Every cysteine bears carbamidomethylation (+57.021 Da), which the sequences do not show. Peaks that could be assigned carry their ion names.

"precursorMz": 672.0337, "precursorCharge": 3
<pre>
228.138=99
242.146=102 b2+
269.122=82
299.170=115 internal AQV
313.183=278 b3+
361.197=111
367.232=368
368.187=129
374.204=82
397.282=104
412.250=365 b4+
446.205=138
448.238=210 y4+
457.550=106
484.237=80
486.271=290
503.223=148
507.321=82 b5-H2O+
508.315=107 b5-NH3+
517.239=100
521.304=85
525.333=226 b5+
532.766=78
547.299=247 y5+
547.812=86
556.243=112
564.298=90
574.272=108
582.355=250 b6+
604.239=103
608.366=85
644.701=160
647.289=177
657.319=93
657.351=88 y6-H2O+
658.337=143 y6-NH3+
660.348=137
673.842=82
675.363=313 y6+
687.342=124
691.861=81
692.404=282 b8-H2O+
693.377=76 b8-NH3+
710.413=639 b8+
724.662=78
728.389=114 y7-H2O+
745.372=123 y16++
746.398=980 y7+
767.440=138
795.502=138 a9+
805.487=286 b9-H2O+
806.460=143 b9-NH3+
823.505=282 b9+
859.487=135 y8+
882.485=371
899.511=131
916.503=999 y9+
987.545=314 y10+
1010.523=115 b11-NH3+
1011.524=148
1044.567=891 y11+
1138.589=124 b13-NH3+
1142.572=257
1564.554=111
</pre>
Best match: QLAVLGAGLM(+15.99)GAGIAQVSVDK
ID confidence: 99%
Modifications: oxidation on M10; Monoisotopic mass: 2013.0929 Da; Matched intensity: 64%; Bond coverage: 15 of 20; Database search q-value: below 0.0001

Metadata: Origin (species): Bos taurus. The study compares the proteome of bovine embryos developed in vivo (recovered from superovulated, inseminated donors) with embryos produced in vitro, to assess the maternal contribution to early development. Pools of 4 grade-1 embryos at five stages (4-6 cell, 8-12 cell, morula, compact morula, blastocyst) were analysed by label-free quantitative nanoLC-MS/MS, with 3-4 pools per origin and stage. Digest: trypsin. Instrument: timsTOF.